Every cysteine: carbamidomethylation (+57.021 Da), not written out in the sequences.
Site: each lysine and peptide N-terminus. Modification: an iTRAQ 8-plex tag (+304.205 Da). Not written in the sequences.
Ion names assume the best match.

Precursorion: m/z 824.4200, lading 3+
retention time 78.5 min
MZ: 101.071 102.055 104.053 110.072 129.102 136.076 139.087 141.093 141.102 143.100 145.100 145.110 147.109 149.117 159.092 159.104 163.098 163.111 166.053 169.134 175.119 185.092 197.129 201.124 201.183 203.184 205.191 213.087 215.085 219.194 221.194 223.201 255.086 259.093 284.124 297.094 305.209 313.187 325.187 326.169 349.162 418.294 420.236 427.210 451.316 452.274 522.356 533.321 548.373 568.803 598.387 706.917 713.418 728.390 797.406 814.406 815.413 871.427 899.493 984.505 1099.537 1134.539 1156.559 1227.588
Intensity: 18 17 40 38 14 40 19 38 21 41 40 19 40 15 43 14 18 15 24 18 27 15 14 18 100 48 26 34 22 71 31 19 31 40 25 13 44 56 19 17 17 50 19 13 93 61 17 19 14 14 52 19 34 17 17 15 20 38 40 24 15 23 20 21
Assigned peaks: y1 at 451.32, y2 at 598.39, y3 at 713.42, y4 at 899.49, b1 at 452.27, b4 at 814.41, b5 at 871.43, b6 at 984.51, b7 at 1099.54, b8 at 1156.56, b9 at 1227.59, imm(M) at 104.05, imm(W) at 159.09
Best candidate: FCTTGIDGAMTIWDFK [99%]
Mods: only the fixed ones; Chemical formula: C98[13C]14H171N25[15N]2O31S2; Explained intensity: 27%; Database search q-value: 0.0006; Protein match: Actin-related protein 2/3 complex subunit 1A (ARPC1A, Q92747); Position in protein: 343-358; Residues the ladder does not order: C2-T4, M10-I12

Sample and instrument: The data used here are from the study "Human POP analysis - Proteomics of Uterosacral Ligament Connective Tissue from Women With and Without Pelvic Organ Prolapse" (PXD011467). The sample was sourced from Homo sapiens. Experimental condition: material: uterosacral ligament connective tissue. The proteins underwent trypsin digestion. Recorded on Q Exactive.